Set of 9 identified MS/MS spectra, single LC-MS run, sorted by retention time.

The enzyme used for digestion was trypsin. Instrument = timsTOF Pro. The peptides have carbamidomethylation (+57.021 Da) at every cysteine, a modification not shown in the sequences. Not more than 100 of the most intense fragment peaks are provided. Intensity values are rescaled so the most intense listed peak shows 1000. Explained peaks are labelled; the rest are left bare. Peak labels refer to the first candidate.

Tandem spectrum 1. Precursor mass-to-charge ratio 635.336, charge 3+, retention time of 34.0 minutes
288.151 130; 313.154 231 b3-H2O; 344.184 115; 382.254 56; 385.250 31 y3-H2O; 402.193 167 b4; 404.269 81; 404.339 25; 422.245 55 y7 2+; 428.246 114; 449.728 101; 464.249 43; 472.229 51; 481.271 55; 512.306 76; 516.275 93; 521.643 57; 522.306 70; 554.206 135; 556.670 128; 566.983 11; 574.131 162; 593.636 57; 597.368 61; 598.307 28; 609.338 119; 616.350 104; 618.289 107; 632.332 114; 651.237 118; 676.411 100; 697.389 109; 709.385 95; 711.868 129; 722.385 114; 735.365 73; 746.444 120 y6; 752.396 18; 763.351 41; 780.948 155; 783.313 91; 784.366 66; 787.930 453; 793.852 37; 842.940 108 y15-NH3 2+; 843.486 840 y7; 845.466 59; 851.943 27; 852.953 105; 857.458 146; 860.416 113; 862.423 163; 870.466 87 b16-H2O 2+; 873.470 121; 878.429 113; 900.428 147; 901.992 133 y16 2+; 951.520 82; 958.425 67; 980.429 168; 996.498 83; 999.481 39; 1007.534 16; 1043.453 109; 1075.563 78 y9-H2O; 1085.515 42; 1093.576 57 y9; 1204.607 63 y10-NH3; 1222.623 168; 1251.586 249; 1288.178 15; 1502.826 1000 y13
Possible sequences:
1) TTQAPIAQSYPLTEQKK (90%)

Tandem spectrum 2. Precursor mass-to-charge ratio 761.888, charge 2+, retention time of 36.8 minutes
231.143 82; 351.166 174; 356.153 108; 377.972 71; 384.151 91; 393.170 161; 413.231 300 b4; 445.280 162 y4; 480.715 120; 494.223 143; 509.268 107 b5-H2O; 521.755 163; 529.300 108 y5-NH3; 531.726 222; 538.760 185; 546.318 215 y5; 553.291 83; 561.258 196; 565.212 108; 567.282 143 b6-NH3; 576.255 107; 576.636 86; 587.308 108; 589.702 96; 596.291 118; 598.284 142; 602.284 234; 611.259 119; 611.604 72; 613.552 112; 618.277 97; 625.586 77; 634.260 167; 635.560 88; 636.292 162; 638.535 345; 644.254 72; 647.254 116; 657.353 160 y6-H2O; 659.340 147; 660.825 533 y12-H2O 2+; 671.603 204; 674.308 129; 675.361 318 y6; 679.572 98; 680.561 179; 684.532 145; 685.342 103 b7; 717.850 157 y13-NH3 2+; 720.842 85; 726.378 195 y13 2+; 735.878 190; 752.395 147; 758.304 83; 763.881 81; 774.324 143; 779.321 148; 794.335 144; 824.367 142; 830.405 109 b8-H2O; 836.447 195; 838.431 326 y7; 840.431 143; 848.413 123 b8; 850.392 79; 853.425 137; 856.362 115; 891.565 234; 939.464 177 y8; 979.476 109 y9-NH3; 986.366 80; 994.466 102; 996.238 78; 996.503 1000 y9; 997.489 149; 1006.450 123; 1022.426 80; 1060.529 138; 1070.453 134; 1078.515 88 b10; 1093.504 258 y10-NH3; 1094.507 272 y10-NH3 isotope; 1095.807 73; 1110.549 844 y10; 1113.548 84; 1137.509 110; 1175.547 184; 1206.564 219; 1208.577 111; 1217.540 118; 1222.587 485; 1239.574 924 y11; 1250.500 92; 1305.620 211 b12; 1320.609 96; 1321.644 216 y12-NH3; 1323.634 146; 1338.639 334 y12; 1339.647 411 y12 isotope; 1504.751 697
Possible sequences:
1) AIVENGTYETINAK (99%)

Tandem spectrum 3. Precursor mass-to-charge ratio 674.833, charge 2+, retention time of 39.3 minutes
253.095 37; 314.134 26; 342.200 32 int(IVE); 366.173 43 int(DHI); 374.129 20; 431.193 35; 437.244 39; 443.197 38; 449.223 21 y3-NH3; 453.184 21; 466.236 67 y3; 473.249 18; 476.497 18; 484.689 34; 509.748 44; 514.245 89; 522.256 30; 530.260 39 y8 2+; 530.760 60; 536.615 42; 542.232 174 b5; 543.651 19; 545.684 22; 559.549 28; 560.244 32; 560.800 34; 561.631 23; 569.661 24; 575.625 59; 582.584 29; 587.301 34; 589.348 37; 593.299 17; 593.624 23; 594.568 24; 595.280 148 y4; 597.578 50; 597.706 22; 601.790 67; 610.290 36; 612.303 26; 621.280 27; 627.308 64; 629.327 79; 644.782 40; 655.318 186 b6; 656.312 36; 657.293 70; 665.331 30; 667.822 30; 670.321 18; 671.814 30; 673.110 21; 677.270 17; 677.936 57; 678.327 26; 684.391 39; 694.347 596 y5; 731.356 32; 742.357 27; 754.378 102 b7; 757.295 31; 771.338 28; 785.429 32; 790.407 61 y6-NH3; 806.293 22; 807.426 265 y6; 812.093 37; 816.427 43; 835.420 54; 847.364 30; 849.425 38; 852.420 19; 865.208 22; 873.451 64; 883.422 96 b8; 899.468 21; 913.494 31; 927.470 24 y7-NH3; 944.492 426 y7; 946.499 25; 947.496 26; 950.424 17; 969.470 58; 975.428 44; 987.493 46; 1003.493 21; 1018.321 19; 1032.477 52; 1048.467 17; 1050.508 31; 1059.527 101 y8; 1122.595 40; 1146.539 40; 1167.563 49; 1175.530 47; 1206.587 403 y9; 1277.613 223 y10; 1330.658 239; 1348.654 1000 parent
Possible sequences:
1) AAFDHIVEYQR (99%)

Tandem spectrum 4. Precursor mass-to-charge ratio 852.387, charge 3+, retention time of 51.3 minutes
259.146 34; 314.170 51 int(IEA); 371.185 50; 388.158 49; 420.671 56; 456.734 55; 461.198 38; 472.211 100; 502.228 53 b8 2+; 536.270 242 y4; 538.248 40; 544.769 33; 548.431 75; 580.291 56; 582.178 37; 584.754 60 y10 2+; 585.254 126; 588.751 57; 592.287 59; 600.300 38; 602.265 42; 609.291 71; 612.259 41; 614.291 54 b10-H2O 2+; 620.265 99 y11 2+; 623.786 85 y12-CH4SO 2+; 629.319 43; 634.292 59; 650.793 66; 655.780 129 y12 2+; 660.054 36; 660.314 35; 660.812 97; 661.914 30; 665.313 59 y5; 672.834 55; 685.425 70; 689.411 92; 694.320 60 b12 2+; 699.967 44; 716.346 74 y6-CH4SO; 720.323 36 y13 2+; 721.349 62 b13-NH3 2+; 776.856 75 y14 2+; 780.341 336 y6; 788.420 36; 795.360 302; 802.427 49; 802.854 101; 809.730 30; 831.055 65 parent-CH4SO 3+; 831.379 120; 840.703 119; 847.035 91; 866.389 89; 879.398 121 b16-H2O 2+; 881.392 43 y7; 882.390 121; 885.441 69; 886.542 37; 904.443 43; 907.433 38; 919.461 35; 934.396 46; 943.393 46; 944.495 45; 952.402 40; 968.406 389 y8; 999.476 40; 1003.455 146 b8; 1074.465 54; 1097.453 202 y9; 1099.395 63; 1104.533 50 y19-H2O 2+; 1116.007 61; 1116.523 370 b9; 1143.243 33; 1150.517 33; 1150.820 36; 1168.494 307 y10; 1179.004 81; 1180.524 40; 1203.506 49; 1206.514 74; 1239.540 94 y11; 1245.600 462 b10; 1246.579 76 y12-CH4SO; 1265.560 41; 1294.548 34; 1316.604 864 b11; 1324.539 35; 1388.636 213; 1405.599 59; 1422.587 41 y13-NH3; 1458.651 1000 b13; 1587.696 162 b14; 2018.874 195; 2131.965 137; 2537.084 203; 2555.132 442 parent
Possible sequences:
1) AEELREQM[Oxidation]IEAAAESTDELM[Oxidation]EK (99%)

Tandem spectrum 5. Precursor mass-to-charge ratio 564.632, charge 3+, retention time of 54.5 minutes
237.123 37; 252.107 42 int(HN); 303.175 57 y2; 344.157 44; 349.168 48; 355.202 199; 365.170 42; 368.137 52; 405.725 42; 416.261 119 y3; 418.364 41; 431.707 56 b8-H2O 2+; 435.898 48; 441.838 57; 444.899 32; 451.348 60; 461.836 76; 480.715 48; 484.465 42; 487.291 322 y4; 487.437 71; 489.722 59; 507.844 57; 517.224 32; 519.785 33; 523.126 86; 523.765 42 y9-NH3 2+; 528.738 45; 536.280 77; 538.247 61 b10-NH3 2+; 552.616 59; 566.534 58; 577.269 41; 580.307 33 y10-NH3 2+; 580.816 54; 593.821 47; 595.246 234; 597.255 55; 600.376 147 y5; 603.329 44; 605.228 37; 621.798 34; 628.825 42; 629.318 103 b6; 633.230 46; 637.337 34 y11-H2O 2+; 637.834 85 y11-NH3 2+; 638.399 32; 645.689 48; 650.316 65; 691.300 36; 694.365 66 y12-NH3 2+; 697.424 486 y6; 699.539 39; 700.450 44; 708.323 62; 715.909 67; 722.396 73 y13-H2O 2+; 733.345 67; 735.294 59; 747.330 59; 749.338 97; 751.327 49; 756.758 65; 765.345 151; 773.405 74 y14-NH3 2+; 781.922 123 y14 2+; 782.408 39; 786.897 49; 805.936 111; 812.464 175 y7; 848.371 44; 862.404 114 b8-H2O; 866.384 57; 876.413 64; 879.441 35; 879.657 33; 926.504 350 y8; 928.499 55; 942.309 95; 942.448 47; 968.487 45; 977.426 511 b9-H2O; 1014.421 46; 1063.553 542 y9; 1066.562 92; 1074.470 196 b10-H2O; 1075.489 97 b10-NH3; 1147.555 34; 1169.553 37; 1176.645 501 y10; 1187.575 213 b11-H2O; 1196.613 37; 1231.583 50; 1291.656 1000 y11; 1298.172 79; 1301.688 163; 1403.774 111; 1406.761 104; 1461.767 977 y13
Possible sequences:
1) ETGIDLHNDPLALQR (99%)

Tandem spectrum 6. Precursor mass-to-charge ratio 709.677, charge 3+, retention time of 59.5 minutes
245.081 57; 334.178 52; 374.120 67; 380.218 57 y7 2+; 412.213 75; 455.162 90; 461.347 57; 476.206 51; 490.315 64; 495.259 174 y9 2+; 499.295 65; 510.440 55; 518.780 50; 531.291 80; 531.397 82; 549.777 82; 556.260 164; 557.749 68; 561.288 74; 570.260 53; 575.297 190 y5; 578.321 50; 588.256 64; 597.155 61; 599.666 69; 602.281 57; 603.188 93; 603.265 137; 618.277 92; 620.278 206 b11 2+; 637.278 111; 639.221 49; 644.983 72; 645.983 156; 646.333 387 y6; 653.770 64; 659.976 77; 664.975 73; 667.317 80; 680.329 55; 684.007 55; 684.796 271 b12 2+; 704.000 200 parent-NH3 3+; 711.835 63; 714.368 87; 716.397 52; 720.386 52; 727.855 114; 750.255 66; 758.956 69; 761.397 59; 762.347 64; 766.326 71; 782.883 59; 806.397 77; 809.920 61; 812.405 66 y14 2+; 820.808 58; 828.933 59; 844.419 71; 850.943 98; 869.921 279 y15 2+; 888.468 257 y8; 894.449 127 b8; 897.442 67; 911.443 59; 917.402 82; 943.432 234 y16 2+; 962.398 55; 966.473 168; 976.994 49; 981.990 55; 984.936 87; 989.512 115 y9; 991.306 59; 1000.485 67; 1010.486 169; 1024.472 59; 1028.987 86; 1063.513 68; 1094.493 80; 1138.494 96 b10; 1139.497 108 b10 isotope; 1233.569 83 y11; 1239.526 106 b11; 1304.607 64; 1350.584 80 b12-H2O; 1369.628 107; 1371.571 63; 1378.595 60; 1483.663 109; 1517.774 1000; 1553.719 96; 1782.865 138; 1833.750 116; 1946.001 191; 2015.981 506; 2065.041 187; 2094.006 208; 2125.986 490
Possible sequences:
1) AGLM[Oxidation]DVKYDETELAIEADK (99%)

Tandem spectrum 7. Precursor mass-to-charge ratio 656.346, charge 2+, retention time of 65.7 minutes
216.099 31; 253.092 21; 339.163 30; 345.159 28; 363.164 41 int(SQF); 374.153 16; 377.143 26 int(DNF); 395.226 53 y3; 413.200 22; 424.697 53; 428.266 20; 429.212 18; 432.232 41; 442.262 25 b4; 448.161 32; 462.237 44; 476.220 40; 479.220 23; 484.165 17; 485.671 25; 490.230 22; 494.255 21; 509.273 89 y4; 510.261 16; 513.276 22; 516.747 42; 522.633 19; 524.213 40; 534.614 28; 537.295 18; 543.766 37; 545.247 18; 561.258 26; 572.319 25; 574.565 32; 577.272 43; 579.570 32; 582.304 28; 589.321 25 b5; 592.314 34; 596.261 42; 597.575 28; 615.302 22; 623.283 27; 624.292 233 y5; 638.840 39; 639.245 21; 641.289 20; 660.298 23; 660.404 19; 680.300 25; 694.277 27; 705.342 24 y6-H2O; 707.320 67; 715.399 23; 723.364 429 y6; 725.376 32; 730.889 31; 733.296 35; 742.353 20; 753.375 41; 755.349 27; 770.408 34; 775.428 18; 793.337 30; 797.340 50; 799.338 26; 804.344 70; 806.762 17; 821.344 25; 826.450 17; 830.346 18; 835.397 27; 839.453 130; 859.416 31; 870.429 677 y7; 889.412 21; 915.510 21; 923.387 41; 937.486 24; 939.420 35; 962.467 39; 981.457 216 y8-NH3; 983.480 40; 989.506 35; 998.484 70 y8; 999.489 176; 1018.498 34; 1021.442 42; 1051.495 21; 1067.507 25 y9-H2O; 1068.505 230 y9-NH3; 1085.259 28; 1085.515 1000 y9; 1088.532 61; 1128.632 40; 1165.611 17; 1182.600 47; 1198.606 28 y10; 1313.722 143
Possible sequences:
1) LISQFVDNFTK (99%)

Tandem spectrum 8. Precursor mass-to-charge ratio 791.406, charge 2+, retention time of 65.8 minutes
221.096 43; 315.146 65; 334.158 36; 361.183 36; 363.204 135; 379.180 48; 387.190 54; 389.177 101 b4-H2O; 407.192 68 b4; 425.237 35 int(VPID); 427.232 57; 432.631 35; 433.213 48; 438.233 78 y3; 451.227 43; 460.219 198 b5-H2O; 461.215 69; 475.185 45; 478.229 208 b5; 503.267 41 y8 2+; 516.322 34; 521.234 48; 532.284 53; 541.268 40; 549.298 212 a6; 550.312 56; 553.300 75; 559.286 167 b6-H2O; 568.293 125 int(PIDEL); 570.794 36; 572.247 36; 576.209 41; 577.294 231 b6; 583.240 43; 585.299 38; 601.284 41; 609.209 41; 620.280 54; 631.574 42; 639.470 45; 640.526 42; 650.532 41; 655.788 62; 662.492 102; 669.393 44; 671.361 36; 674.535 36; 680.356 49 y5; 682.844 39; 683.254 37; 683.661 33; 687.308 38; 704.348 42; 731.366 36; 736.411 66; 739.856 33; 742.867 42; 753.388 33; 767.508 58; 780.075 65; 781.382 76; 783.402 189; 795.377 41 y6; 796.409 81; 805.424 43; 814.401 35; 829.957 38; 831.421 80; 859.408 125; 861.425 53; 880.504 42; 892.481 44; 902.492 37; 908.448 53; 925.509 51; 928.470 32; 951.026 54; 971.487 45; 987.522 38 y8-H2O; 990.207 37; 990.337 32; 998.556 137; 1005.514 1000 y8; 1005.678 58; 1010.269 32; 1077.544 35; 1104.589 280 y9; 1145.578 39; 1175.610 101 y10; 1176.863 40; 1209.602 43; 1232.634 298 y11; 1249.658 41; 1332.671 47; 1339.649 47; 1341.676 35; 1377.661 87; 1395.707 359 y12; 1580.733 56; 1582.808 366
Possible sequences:
1) SVYGAVPIDELYQK (99%)

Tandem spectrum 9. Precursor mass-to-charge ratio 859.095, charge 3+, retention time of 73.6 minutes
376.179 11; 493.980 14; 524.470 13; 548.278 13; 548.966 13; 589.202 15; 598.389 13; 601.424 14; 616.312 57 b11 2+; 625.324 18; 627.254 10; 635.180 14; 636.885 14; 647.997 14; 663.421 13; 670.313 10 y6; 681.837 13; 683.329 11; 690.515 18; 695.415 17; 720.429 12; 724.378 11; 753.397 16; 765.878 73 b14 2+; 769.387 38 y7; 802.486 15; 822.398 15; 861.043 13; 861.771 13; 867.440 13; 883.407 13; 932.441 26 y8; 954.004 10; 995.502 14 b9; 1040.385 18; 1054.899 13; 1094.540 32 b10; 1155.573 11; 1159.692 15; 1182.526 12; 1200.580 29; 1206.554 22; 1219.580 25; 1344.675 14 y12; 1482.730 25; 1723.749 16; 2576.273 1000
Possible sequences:
1) [Gln->pyro-Glu]-QRGQETQALVHEGIIYVTGSYSR (90%)